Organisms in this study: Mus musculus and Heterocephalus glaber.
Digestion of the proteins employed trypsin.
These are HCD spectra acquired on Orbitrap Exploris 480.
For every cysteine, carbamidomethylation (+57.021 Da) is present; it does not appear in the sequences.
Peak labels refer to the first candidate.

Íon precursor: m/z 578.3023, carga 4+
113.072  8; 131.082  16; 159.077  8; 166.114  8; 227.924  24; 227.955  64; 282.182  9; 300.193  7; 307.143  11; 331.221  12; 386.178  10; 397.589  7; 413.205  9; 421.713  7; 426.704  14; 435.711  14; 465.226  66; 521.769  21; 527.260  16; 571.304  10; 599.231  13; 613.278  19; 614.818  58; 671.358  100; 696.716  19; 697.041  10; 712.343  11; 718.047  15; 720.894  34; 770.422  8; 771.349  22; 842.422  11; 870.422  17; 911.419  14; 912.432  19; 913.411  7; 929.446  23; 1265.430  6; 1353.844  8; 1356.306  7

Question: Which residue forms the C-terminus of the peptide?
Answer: Residue: arginine (R).

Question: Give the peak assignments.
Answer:
mz,ion
331.221,y2
166.114,y2²⁺
929.446,y8
465.226,y8²⁺
521.769,y9²⁺
571.304,y10²⁺
614.818,y11²⁺
671.358,y12²⁺
720.894,y13²⁺
770.422,y14²⁺
718.047,y19³⁺
159.077,b2
527.260,b5
771.349,b7
386.178,b7²⁺
870.422,b8
435.711,b8²⁺
912.432,y8-NH3
426.704,b8-H2O²⁺
131.082,a2
842.422,a8
282.182,int. VLS-H2O
300.193,int. VLS
599.231,int. PGEAED
613.278,int. PRDPM(ox)
712.343,int. PRDPM(ox)V

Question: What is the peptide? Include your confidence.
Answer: GTPRDPM(ox)VVLSVIPGEAEDRR
Probability: 99%